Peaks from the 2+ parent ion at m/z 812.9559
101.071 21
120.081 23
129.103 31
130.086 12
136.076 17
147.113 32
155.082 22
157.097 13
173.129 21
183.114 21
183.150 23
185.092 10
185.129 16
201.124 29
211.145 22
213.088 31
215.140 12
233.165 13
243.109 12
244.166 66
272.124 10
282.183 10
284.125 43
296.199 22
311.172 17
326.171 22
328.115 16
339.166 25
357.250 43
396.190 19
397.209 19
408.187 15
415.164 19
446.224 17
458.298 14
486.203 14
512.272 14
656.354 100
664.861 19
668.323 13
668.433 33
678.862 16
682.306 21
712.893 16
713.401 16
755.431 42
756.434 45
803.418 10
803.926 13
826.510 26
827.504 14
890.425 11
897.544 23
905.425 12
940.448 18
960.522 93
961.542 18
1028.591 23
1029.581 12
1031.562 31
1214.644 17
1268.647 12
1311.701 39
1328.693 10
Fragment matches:
y1: 147.113
y3: 357.250
y4: 458.298
y6: 668.433
y8: 826.510
y9: 897.544
y10: 1028.591
y12: 1214.644
y13: 1311.701
y13^2: 656.354
y14^2: 712.893
b2: 201.124
b13: 1268.647
y1-H2O: 129.103
y1-NH3: 130.086
b2-H2O: 183.114
b3-H2O: 296.199
b10-NH3: 940.448
a2: 173.129
int(PGQ[Deamidated]): 284.125
int(LPGQ[Deamidated]): 397.209
int(PGQ[Deamidated]M): 415.164
int(PGQ[Deamidated]MA): 486.203
y14^2 M+1: 713.401
Peptide matches:
* ISLPGQ[Deamidated]MAGTPITPLK	very strong, 99%
Formula: C73H125N17O22S
Calculated monoisotopic mass: 1623.8906 Da
Explained intensity: 43%
Backbone bonds with an ion: 10 of 15
Protein match: Golgi reassembly-stacking protein 2 (GORASP2, Q9H8Y8)
Residues: 213-228
Measured neutral mass: 1623.897 Da

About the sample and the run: The material is from Homo sapiens. Sample conditions: material: cells; extract: HLA class I bound peptides (immunoprecipitation); fraction: SCX fraction 1. The experiment used HCD for fragmentation.